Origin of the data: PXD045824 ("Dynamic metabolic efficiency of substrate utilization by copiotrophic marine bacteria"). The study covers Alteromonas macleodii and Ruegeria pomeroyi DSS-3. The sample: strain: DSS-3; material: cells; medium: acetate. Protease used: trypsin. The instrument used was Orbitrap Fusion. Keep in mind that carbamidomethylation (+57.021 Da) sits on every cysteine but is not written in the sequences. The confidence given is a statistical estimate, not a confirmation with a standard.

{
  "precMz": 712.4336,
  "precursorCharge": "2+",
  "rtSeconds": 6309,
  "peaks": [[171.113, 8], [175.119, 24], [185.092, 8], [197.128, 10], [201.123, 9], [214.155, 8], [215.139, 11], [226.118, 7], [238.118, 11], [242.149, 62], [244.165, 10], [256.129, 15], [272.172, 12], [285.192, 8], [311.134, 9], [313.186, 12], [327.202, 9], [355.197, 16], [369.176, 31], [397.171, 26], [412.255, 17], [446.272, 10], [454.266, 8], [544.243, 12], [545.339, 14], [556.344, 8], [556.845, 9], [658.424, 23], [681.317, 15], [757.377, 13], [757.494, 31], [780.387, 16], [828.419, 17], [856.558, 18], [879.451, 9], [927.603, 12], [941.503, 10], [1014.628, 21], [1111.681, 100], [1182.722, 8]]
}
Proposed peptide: AGIAPSAVVLVATVR (very high)
Mass error: -2.2 ppm
Share of listed intensity explained: 66%
Backbone bonds with an ion: 10 of 14
Protein's organism: Ruegeria pomeroyi
Interpreted peaks: 171.113 (int(GI)), 175.119 (y1), 185.092 (int(PS)), 201.123 (int(TV)), 214.155 (a3), 238.118 (int(APS-H2O)), 242.149 (b3), 256.129 (int(APS)), 285.192 (a4), 313.186 (b4), 355.197 (int(PSAV)), 446.272 (y4), 454.266 (int(PSAVV)), 545.339 (y5), 556.344 (y11²⁺), 556.845 (y11²⁺ M+1), 658.424 (y6), 757.494 (y7), 856.558 (y8), 927.603 (y9), 1014.628 (y10), 1111.681 (y11), 1182.722 (y12)